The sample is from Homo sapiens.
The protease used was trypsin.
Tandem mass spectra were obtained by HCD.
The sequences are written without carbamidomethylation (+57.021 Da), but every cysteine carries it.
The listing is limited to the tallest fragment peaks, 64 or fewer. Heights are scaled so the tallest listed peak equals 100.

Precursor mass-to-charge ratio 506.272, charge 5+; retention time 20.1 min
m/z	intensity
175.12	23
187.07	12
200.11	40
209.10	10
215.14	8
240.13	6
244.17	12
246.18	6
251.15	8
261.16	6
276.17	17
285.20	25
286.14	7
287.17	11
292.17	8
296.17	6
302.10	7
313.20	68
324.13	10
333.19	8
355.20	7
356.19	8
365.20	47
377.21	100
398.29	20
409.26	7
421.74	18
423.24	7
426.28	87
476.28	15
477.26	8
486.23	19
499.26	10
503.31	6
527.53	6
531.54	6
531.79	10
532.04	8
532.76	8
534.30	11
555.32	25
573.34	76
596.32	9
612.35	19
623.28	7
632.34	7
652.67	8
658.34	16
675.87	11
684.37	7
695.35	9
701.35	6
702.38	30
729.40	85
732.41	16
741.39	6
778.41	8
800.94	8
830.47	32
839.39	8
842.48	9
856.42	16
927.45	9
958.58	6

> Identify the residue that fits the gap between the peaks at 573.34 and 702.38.
The observed gap, 129.04, agrees with the residue mass of glutamate (E), 129.04.

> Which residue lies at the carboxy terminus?
R, that is, arginine.

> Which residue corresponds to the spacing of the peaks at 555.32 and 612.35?
With a residue mass of 57.02, glycine (G) matches the gap of 57.03.

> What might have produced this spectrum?
[Carbamyl]-RLLEGEDAHLTQYKKEPVTTR, 0.99

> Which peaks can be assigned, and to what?
y(1) 175.12
internal EG 187.07
b(1) 200.11
internal AH 209.10
internal LT 215.14
internal HL 251.15
y(2) 276.17
a(2) 285.20
y(5)++ 287.17
internal YK 292.17
b(2)-NH3 296.17
internal GED 302.10
b(2) 313.20
internal DAH 324.13
internal KEP 355.20
y(3) 377.21
a(3) 398.29
b(3)-NH3 409.26
b(3) 426.28
y(4) 476.28
b(9)++ 532.76
y(13)+++ 534.30
b(4) 555.32
y(5) 573.34
y(15)+++ 596.32
b(5) 612.35
y(17)+++ 658.34
y(11)++ 675.87
y(6)-H2O 684.37
y(6) 702.38
y(12)++ 732.41
b(6) 741.39
y(13)++ 800.94
y(7) 830.47
b(7)-NH3 839.39
b(7) 856.42
b(8) 927.45
y(8) 958.58

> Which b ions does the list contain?
b1, b2, b3, b4, b5, b6, b7, b8 and b9.

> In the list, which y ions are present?
y1, y2, y3, y4, y5, y6, y7, y8, y11, y12, y13, y15 and y17.